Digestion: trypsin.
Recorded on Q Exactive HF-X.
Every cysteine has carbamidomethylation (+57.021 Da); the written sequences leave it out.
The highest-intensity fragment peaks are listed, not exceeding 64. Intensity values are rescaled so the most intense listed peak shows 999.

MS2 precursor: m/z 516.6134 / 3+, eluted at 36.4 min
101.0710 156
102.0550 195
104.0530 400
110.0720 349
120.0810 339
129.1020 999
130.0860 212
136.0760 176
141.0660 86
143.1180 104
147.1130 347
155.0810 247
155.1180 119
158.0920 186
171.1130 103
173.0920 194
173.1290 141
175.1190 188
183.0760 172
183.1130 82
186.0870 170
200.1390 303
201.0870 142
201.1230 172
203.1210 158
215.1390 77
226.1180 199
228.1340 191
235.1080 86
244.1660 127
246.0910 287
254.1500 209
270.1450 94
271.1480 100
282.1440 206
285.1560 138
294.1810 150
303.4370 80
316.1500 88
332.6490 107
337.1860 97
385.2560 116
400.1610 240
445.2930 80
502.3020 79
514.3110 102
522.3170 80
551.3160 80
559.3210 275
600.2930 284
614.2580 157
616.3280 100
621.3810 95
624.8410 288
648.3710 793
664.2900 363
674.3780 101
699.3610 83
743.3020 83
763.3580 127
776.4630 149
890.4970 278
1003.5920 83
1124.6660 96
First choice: EAVMNINKPGSLFK
Confidence: 99%
Next best: n/a
Mods: none
Formula: C69H114N18O20S
Calculated monoisotopic mass: 1546.8177 Da
Precursor error: +0.4 ppm
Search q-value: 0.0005
Ion assignments:
147.11 → y1
294.18 → y2
551.32 → y5
648.37 → y6
776.46 → y7
890.50 → y8
1003.59 → y9
502.30 → y9(2+)
559.32 → y10(2+)
624.84 → y11(2+)
674.38 → y12(2+)
201.09 → b2
129.10 → y1-H2O
130.09 → y1-NH3
616.33 → y11-NH3(2+)
183.08 → b2-H2O
282.14 → b3-H2O
102.06 → a1
173.09 → a2
104.05 → Imm-M
120.08 → Imm-F